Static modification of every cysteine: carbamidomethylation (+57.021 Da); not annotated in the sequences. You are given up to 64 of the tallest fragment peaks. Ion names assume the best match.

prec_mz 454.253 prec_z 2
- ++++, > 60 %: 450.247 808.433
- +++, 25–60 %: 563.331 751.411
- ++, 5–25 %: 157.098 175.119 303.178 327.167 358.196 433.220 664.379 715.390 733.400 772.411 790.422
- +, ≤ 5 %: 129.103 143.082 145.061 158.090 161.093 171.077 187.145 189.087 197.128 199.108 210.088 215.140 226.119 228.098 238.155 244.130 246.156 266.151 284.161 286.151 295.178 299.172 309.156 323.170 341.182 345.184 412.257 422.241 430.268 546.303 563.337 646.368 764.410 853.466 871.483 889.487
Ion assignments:
  175.12 y1
  246.16 y2
  303.18 y3
  450.25 y4
  563.33 y5
  664.38 y6
  751.41 y7
  808.43 y8
  157.10 b2
  244.13 b3
  158.09 y1-17
  286.15 y3-17
  433.22 y4-17
  546.30 y5-17
  646.37 y6-18
  790.42 y8-18
  226.12 b3-18
  327.17 b4-18
  129.10 a2
  145.06 int. GS
  161.09 int. ST-28
  171.08 int. ST-18
  187.15 int. TI-28
  189.09 int. ST
  197.13 int. TI-18
  215.14 int. TI
Plausible peptides:
1) VGSTIFGAR, probability 90%
Monoisotopic mass: 906.4923 Da
Residues the ladder does not order: none

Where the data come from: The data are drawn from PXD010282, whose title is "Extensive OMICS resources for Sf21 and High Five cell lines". The study covers Spodoptera frugiperda and Trichoplusia ni. The sample: strain: High Five; material: cells; extract: tryptic peptides, high pH reversed-phase prefractionated; method: MaxQuant Andromeda peak list, HCD FTMS. enzyme=trypsin. These are deconvoluted peaks, so an ion of higher charge, the precursor included, can appear at its 1+ m/z.